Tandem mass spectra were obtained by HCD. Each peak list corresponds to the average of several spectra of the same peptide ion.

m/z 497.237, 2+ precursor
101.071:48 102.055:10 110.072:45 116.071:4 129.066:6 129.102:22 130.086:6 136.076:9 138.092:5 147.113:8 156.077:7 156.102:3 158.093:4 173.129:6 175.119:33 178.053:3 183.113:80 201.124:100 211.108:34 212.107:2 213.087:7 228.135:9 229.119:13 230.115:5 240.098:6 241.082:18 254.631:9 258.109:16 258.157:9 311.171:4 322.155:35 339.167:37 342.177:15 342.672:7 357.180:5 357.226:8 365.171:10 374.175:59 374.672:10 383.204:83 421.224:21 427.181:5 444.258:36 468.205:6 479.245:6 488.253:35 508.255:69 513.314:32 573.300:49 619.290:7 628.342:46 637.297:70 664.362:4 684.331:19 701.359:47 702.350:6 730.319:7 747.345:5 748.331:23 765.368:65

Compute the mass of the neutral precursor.
992.459 Da, found by subtracting 1.00728 from the m/z and multiplying the difference by 2.

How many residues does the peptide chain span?
8 amino acid residues.

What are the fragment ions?
- 175.119: y1 +R
- 322.155: y2 +M[+15.9949]
- 421.224: y3 +V
- 508.255: y4 +S
- 254.631: y4^2+
- 637.297: y5 +E
- 229.119: b2 +EV
- 357.180: b3 +Q
- 158.093: y1-17
- 258.157: y2-64
- 357.226: y3-64
- 444.258: y4-64
- 573.300: y5-64
- 619.290: y5-18
- 701.359: y6-64
- 747.345: y6-18
- 748.331: y6-17
- 374.175: y6-18^2+
- 374.672: y6-17^2+
- 211.108: b2-18
- 339.167: b3-18
- 468.205: b4-18
- 102.055: a1
- 201.124: a2
- 228.135: internal VQ
- 230.115: internal QE-28
- 240.098: internal QE-18
- 258.109: internal QE
- 101.071: immonium Q
- 212.107: b2-18 M+1

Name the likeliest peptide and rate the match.
EVQESVM[+15.9949]R - 0.99

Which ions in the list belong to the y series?
y1, y2, y3, y4 and y5.

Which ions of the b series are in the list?
b2 and b3.

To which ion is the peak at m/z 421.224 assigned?
For m/z 421.224, the assignment is y3: the last 3 residues (VMR), charge 1+.

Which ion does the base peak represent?
That peak, m/z 201.124, is a2: the first 2 residues (EV), charge 1+, minus CO.